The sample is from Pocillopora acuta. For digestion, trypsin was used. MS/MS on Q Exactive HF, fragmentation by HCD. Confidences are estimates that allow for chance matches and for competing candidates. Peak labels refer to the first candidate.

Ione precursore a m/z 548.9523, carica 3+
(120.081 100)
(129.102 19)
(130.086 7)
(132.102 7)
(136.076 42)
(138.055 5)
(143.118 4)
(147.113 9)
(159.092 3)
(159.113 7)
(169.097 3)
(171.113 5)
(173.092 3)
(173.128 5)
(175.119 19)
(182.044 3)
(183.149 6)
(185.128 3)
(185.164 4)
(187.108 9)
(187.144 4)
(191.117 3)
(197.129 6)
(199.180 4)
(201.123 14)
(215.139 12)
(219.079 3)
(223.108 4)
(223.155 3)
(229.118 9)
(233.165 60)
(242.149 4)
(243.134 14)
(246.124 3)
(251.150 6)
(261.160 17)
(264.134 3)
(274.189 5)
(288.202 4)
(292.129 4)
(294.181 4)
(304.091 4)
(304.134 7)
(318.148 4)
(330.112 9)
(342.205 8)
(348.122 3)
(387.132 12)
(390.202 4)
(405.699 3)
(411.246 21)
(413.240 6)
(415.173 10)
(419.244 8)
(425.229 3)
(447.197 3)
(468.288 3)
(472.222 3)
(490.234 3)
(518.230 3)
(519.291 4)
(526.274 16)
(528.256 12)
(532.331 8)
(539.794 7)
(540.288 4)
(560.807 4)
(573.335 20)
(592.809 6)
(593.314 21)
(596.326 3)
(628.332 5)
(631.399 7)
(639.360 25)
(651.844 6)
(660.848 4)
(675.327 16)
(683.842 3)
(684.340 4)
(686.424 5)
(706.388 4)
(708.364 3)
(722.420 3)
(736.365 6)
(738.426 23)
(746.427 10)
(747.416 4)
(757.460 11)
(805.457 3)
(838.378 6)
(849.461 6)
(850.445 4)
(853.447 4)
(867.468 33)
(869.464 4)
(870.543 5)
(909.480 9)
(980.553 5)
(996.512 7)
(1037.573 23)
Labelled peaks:
  175.119 y1
  274.189 y2
  411.246 y3
  526.274 y4
  639.360 y5
  738.426 y6
  867.468 y7
  980.553 y8
  1037.573 y9
  519.291 y9²⁺
  592.809 y10²⁺
  628.332 y11²⁺
  261.160 b2
  390.202 b3
  849.461 y7-H2O
  850.445 y7-NH3
  425.229 y7-H2O²⁺
  560.807 y10-CH4SO²⁺
  596.326 y11-CH4SO²⁺
  683.842 y12-H2O²⁺
  684.340 y12-NH3²⁺
  233.165 a2
  143.118 int(GL-CO)
  171.113 int(GL)
  201.123 int(EV-CO)
  215.139 int(LE-CO)
  219.079 int(AM[Oxidation])
  229.118 int(EV)
  243.134 int(LE)
  318.148 int(M[Oxidation]GL)
  330.112 int(EAM[Oxidation]-H2O)
  342.205 int(LEV)
  348.122 int(EAM[Oxidation])
  120.081 F immonium
Putative IDs:
#1 FLEAM[Oxidation]GLEVLDHVR (secure)
Formula: C73H117N19O22S | Monoisotopic mass: 1643.8341 Da | Error: +0.6 ppm | Explained intensity: 52% | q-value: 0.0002 | Neutral mass: 1643.835 Da | Stretches of unproven order: F1-L2